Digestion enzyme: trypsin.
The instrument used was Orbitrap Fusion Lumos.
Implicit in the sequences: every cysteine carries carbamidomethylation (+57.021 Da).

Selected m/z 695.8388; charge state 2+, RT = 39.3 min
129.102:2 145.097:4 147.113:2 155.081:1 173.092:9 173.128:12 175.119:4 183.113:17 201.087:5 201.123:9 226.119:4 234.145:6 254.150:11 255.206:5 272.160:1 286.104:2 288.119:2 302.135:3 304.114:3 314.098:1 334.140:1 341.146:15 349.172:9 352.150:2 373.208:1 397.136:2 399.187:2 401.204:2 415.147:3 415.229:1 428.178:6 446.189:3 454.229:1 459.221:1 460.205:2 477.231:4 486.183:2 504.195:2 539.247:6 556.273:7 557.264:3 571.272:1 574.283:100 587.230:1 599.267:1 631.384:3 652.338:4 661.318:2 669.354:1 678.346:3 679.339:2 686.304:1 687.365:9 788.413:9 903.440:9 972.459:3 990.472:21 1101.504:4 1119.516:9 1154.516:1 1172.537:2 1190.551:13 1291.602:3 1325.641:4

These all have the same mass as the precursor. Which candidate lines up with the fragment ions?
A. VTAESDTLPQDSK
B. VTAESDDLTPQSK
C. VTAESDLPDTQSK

VTAESDTLPQDSK, listed as A. b and y ions that find a matching peak: 15 for A, 11 for B and 11 for C.

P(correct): 0.99
Ions assigned: 129.102 is y1-H2O, 145.097 is int(TA-CO), 147.113 is y1, 155.081 is int(TA-H2O), 173.092 is int(TA), 173.128 is a2, 183.113 is b2-H2O, 201.087 is int(AE), 201.123 is b2, 226.119 is int(PQ), 234.145 is y2, 254.150 is b3-H2O, 272.160 is b3, 286.104 is int(SDT-H2O), 288.119 is int(AES), 302.135 is int(TAE), 304.114 is int(SDT), 341.146 is int(PQD), 349.172 is y3, 373.208 is a4, 401.204 is b4, 428.178 is int(PQDS), 454.229 is int(LPQD), 459.221 is y4-H2O, 460.205 is y4-NH3, 477.231 is y4, 556.273 is y5-H2O, 574.283 is y5, 669.354 is y6-H2O, 686.304 is b7-H2O, 687.365 is y6, 788.413 is y7, 903.440 is y8, 972.459 is y9-H2O, 990.472 is y9, 1101.504 is y10-H2O, 1119.516 is y10, 1172.537 is y11-H2O, 1190.551 is y11, 1291.602 is y12